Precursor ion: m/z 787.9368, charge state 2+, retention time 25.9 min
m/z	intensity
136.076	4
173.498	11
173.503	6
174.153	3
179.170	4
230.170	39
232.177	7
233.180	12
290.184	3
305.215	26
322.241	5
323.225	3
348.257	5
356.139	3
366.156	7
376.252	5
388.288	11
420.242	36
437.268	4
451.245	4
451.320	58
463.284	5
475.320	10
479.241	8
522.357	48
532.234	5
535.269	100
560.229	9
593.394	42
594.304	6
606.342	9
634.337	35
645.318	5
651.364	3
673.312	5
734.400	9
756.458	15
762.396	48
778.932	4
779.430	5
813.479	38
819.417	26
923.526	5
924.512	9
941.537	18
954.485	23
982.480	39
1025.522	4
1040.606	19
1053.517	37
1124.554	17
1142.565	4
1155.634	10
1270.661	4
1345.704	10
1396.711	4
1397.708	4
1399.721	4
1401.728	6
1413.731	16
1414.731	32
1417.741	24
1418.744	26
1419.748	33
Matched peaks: 451.320 -> y1 | 522.357 -> y2 | 593.394 -> y3 | 756.458 -> y4 | 813.479 -> y5 | 941.537 -> y6 | 1040.606 -> y7 | 1155.634 -> y8 | 420.242 -> b1 | 535.269 -> b2 | 634.337 -> b3 | 762.396 -> b4 | 819.417 -> b5 | 982.480 -> b6 | 1053.517 -> b7 | 1124.554 -> b8 | 924.512 -> y6-NH3 | 606.342 -> a3 | 734.400 -> a4 | 954.485 -> a6 | 1025.522 -> a7 | 778.932 -> prec-H2O++ | 779.430 -> prec-NH3++ | 136.076 -> Imm-Y | 305.215 -> tag ion
Call: (tmtpro)-DDVQGYAAK(tmtpro) (confidence 99%)
Elemental formula: C57[13C]14H113N13[15N]4O22
Precursor error: -0.4 ppm
Intensity explained: 65%
Backbone bonds with an ion: 8 of 8
Measured neutral mass: 1573.859 Da

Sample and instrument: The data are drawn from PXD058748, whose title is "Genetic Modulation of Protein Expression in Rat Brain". This sample is of Rattus norvegicus origin. Experimental condition: material: whole brain. The enzyme used for digestion was trypsin. Spectra were acquired by HCD fragmentation; the instrument was Orbitrap Fusion.